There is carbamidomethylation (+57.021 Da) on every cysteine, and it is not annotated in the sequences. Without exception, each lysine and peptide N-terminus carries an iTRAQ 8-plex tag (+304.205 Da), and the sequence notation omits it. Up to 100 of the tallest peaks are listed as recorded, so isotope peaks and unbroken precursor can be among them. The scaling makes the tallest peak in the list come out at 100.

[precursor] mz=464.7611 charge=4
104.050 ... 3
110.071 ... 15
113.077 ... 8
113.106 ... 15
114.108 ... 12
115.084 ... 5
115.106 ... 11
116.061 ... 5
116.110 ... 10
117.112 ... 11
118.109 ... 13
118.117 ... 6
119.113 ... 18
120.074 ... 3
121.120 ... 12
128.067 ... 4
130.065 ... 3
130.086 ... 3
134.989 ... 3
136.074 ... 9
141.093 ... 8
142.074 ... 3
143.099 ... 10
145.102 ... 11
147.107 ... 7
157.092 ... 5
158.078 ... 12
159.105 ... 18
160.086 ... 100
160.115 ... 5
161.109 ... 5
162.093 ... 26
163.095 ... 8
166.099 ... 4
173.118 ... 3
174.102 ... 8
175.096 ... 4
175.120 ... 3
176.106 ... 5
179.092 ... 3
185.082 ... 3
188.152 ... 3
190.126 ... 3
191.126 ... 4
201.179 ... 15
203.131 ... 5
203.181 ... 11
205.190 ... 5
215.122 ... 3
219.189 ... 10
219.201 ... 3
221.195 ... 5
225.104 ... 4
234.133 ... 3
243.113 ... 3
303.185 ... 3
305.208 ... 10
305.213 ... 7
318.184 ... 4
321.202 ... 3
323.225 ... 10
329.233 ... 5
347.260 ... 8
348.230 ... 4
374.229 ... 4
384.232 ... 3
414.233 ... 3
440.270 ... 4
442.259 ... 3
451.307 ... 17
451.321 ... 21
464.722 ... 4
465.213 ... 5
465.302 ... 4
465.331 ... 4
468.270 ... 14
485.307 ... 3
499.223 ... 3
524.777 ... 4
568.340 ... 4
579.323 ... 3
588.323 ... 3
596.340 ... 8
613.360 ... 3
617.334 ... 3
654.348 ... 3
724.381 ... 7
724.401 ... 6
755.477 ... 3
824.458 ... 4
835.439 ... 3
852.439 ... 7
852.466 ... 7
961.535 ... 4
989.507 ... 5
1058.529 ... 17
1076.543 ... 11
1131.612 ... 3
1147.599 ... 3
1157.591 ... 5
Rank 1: YQQQHSVMVK - 99%
Modifications: only the fixed ones
Monoisotopic mass: 1855.0236 Da
Precursor error: -4.4 ppm
Intensity explained: 32%
Cleavages seen: 7 of 9
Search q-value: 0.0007
From protein: Peroxisomal biogenesis factor 19 (Pex19, Q8VCI5)
Residues: 218-227
Species: Mus musculus
Interpreted peaks: 451.321 y1, 119.113 reporter ion, 1058.529 b6-H2O, 110.071 immonium H, 113.106 reporter ion, 468.270 b1, 118.109 reporter ion, 114.108 reporter ion, 121.120 reporter ion, 115.106 reporter ion, 117.112 reporter ion, 1076.543 b6, 116.110 reporter ion, 136.074 immonium Y, 596.340 b2, 305.213 intact tag, 852.439 b4, 118.117 reporter ion, 724.401 b3, 1157.591 b7-H2O, 989.507 b5, 568.340 a2, 824.458 a4, 835.439 b4-NH3

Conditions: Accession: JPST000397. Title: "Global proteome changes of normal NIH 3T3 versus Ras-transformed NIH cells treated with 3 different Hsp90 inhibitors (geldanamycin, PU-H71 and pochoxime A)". Species: Mus musculus. Recorded for this sample: material: cultured fibroblast cells; time: 24 h treatment; medium: DMEM with 10% fetal bovine serum; mixed in run: normal NIH-3T3 and Ras-transformed NIH-3T3 cells treated with vehicle (DMSO), geldanamycin, PU-H71 or pochoxime A. The digesting enzyme was trypsin. MS/MS acquired on TripleTOF 5600.